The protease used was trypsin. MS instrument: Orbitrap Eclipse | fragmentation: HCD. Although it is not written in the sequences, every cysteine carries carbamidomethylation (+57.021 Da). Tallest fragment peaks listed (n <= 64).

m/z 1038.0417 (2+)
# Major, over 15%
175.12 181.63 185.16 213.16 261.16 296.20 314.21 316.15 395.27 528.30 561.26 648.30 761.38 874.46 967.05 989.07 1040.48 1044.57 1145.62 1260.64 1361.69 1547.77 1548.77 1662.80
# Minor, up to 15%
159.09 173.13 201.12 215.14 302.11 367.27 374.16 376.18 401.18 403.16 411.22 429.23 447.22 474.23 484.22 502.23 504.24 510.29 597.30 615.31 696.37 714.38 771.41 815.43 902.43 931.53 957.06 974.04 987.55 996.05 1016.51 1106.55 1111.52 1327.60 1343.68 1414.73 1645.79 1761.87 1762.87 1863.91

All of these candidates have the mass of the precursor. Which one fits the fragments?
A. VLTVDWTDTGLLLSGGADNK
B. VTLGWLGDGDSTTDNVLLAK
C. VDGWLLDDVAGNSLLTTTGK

A
Matches (b and y ions) = 21 for A, 3 for B and 0 for C.

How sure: secure
Assigned peaks: 159.09 [immonium W] | 173.13 [internal TV-CO] | 185.16 [a2] | 201.12 [internal TV] | 213.16 [b2] | 215.14 [internal LT] | 261.16 [y2] | 296.20 [b3-H2O] | 302.11 [internal DW] | 314.21 [b3] | 316.15 [internal TVD] | 376.18 [y3] | 395.27 [b4-H2O] | 401.18 [internal VDW] | 403.16 [internal DWT] | 429.23 [internal LTVD] | 447.22 [y4] | 502.23 [internal TVDW] | 504.24 [y5] | 510.29 [b5-H2O] | 528.30 [b5] | 561.26 [y6] | 648.30 [y7] | 696.37 [b6-H2O] | 714.38 [b6] | 761.38 [y8] | 815.43 [b7] | 874.46 [y9] | 987.55 [y10] | 1044.57 [y11] | 1145.62 [y12] | 1260.64 [y13] | 1343.68 [y14-H2O] | 1361.69 [y14] | 1547.77 [y15] | 1548.77 [y15 isotope] | 1662.80 [y16] | 1761.87 [y17]